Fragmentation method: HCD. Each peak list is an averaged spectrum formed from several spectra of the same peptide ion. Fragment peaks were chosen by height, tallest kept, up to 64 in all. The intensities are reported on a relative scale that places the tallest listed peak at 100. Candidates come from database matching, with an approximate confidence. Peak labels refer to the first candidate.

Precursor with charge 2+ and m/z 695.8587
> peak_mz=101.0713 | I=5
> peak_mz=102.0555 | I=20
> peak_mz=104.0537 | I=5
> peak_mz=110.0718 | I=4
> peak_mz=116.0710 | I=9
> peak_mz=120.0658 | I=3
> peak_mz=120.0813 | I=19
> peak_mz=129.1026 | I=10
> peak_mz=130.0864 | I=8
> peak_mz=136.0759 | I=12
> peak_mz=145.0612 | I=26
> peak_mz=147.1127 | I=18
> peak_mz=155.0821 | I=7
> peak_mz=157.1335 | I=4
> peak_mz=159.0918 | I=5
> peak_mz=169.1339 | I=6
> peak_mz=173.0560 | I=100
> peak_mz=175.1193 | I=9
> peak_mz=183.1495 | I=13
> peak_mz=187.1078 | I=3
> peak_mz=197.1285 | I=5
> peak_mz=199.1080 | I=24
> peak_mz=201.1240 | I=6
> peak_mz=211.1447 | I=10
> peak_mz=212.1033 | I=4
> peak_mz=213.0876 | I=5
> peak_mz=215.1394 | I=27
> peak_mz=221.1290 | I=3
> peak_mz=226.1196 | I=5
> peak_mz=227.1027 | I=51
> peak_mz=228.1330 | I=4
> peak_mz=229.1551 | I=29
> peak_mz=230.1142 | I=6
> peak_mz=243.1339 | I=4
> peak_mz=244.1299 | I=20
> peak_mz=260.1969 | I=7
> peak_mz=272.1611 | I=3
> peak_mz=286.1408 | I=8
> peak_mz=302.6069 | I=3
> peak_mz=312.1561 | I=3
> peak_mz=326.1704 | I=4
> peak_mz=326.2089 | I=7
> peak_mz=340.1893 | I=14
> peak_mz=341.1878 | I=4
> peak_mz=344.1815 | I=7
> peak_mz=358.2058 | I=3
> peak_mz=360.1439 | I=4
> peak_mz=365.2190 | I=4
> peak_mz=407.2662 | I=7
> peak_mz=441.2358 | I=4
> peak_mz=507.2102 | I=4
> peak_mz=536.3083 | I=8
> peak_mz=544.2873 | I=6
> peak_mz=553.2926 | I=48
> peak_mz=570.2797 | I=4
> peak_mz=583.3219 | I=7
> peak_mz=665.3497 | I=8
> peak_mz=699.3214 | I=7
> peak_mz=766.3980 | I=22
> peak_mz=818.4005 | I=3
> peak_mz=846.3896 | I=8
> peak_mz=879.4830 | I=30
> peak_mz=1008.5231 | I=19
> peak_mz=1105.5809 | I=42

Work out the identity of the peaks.
- y1, 147.1127
- y2, 260.1969
- y3, 407.2662
- y4, 536.3083
- y5, 665.3497
- y6, 766.3980
- y7, 879.4830
- y8, 1008.5231
- y9, 1105.5809
- y9^2+, 553.2926
- b1, 173.0560
- b2, 286.1408
- y1-H2O, 129.1026
- y1-NH3, 130.0864
- y9-H2O^2+, 544.2873
- a1, 145.0612
- internal LP-CO, 183.1495
- internal LT-H2O, 197.1285
- internal PE-CO, 199.1080
- internal LP, 211.1447
- internal LT, 215.1394
- internal PE, 227.1027
- internal EL, 243.1339
- internal ELT-H2O, 326.1704
- internal LPE, 340.1893
- internal ELT, 344.1815
- internal TEE, 360.1439
- internal PELT, 441.2358
- internal TEEF, 507.2102
- internal PELTE, 570.2797
- internal PELTEE, 699.3214
- immonium E, 102.0555
- immonium F, 120.0813
- internal LPE iso1, 341.1878

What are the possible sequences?
#1 [Carbamyl]-ELPELTEEFIK (near certain, 99%)

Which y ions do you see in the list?
y1, y2, y3, y4, y5, y6, y7, y8 and y9.

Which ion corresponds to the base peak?
m/z: 173.0560 | Ion: b1 | Description: the first residue (E), charge 1+